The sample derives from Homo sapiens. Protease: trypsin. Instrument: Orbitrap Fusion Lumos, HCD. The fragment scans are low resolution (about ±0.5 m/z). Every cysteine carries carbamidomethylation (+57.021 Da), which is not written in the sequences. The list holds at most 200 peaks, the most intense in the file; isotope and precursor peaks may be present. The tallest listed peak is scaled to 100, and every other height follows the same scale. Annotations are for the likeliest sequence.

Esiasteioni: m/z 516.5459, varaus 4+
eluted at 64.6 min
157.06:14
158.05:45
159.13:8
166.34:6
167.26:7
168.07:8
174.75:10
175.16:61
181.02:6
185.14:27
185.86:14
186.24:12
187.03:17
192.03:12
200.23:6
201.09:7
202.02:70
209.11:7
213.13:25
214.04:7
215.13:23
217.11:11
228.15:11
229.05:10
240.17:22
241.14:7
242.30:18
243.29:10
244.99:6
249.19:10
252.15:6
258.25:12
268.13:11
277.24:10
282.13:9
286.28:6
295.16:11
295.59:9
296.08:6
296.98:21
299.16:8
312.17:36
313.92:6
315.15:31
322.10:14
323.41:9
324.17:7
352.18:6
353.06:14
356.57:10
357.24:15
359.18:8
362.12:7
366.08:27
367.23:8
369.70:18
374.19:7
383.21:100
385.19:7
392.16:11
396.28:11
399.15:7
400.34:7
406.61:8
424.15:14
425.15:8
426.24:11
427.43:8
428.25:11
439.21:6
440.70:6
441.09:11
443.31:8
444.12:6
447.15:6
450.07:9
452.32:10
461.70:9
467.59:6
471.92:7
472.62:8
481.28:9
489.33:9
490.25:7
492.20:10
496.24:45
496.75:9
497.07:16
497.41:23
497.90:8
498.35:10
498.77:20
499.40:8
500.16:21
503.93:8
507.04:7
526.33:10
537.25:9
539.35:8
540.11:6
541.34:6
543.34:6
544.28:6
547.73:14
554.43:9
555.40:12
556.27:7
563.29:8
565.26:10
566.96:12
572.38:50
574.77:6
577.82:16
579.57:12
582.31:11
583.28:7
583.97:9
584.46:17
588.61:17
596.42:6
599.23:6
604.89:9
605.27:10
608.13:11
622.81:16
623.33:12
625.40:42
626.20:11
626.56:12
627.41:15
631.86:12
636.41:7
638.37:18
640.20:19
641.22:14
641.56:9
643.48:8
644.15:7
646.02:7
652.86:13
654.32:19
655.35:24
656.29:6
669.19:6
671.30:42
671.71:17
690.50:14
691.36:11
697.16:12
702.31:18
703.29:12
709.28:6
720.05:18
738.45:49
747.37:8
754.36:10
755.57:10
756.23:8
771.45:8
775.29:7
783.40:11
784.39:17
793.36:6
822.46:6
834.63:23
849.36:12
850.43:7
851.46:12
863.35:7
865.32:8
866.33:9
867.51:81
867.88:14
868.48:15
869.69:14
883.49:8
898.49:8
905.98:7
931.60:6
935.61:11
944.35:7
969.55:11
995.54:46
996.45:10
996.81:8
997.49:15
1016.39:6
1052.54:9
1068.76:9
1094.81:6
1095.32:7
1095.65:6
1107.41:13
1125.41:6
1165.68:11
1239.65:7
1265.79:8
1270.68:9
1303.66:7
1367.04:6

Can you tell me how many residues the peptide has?
18 residues in total.

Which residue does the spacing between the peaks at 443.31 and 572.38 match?
Observed 129.07, residue mass 129.04, matched to glutamate (E).

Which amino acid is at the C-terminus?
Arginine, written R.

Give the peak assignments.
175.16 [y1 +R], 312.17 [y2 +H], 383.21 [y3 +A], 496.24 [y4 +L], 625.40 [y5 +E], 738.45 [y6 +L], 867.51 [y7 +E], 995.54 [y8 +K], 547.73 [y9++ +V], 1165.68 [y10 +A], 697.16 [y12++ +LN], 931.60 [y16++], 202.02 [b2 +SN], 315.15 [b3 +L], 443.31 [b4 +K], 572.38 [b5 +E], 671.30 [b6 +V], 898.49 [b8 +LN], 969.55 [b9 +A], 720.05 [b13++], 158.05 [y1-NH3 or b3++], 784.39 [b7 or b14++], 996.45 [y8 13C]

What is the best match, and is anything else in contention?
SNLKEVLNAVKELELAHR, 99%

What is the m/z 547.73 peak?
That peak, m/z 547.73, is y9++: the last 9 residues (VKELELAHR), charge 2+.

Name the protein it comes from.
RNA polymerase-associated protein CTR9 homolog (CTR9, Q6PD62), residues 774 to 791.

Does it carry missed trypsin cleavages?
Missed cleavages: 2; C-terminal to K4 and K11.